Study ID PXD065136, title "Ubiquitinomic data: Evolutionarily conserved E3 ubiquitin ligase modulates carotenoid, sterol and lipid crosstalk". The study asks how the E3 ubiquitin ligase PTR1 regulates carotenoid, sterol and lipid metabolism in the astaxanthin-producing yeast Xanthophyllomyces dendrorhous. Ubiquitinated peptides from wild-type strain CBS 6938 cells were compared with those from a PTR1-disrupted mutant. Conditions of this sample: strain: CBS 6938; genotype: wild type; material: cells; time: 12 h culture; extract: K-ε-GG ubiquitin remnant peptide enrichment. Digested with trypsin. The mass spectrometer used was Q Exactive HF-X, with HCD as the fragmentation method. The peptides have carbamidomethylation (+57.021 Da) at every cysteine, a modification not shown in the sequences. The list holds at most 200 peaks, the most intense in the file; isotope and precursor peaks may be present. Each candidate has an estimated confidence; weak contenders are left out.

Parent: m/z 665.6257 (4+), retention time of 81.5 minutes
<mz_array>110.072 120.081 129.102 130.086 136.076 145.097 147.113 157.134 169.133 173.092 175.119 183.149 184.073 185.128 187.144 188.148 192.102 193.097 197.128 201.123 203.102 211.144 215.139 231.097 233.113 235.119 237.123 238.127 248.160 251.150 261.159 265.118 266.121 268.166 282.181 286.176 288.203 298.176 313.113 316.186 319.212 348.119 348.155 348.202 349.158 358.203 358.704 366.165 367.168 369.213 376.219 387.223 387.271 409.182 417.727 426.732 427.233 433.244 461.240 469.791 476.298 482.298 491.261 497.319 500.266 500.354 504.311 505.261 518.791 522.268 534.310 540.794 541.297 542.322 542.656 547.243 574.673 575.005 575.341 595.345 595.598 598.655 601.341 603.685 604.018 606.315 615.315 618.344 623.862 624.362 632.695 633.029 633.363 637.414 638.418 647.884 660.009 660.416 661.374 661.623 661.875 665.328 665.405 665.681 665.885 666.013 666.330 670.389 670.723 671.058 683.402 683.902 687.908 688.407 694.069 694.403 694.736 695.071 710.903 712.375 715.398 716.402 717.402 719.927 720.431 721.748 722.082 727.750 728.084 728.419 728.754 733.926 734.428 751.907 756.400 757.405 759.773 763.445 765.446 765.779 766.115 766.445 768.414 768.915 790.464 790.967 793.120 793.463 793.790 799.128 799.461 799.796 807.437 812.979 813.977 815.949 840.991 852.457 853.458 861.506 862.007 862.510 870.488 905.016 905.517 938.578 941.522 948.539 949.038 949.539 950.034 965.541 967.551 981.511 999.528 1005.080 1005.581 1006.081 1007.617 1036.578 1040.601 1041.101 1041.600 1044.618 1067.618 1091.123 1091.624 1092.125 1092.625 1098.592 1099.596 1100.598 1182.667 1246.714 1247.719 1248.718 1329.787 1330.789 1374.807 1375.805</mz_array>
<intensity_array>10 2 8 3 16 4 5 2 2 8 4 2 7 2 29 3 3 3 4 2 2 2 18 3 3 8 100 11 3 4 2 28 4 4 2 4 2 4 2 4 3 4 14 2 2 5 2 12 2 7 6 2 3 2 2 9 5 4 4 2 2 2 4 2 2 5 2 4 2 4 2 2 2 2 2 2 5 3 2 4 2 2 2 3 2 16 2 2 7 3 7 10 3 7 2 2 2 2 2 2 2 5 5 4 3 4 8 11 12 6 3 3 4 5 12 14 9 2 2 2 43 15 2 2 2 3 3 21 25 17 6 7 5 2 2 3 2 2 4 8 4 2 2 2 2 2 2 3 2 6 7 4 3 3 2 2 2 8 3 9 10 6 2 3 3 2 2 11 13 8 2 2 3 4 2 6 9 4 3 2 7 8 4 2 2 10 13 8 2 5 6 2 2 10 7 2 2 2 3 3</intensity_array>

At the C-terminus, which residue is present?
Lysine [K].

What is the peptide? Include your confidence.
  TYTLTALSSPHIKPIAIHPIEGATK (prob. 99%)

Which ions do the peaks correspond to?
110.072,Imm-H
129.102,y1-H2O
130.086,y1-NH3
136.076,Imm-Y
145.097,int. TA-CO
147.113,y1
157.134,int. AL-CO
173.092,int. TA
183.149,int. PI-CO
185.128,int. AL
187.144,int. TL-CO
188.148,int. TL-CO+i
197.128,int. TL-H2O
201.123,int. LS
211.144,int. PI
215.139,int. TL
235.119,int. PH
237.123,a2
238.127,a2+i
248.160,y2
251.150,int. HI
265.118,b2
266.121,b2+i
268.166,int. LTA-H2O
282.181,int. PIA
286.176,int. LTA
298.176,int. TLT-H2O
316.186,int. TLT
348.155,b3-H2O
348.202,int. PHI
349.158,b3-H2O+i
358.203,y7^2
358.704,y7^2+i
366.165,b3
367.168,b3+i
376.219,y4
387.223,int. TLTA
409.182,int. SSPH
417.727,y8-H2O^2
426.732,y8^2
427.233,y8^2+i
461.240,b4-H2O
476.298,int. PHIK
505.261,y5
518.791,y10^2
542.322,y15^3
542.656,y15^3+i
574.673,y16^3
575.005,y16^3+i
575.341,y16^3+2i
603.685,y17^3
604.018,y17^3+i
618.344,y6
623.862,y12^2
624.362,y12^2+i
632.695,y18^3
633.029,y18^3+i
633.363,y18^3+2i
661.374,parent-NH3^4
661.623,parent-NH3^4+i
661.875,parent-NH3^4+2i
670.389,y19^3
670.723,y19^3+i
671.058,y19^3+2i
687.908,y13^2
688.407,y13^2+i
694.069,y20^3
694.403,y20^3+i
694.736,y20^3+2i
695.071,y20^3+3i
715.398,y7
716.402,y7+i
717.402,y7+2i
727.750,y21^3
728.084,y21^3+i
728.419,y21^3+2i
728.754,y21^3+3i
765.446,y22^3
765.779,y22^3+i
766.115,y22^3+2i
766.445,y22^3+3i
799.128,y23^3
799.461,y23^3+i
799.796,y23^3+2i
812.979,y15^2
852.457,y8
853.458,y8+i
861.506,y16^2
862.007,y16^2+i
862.510,y16^2+2i
905.016,y17^2
905.517,y17^2+i
948.539,y18^2
949.038,y18^2+i
949.539,y18^2+2i
950.034,y18^2+3i
965.541,y9
1005.080,y19^2
1005.581,y19^2+i
1006.081,y19^2+2i
1036.578,y10
1040.601,y20^2
1041.101,y20^2+i
1041.600,y20^2+2i
1091.123,y21^2
1091.624,y21^2+i
1092.125,y21^2+2i
1092.625,y21^2+3i
1246.714,y12
1247.719,y12+i
1248.718,y12+2i
1374.807,y13
1375.805,y13+i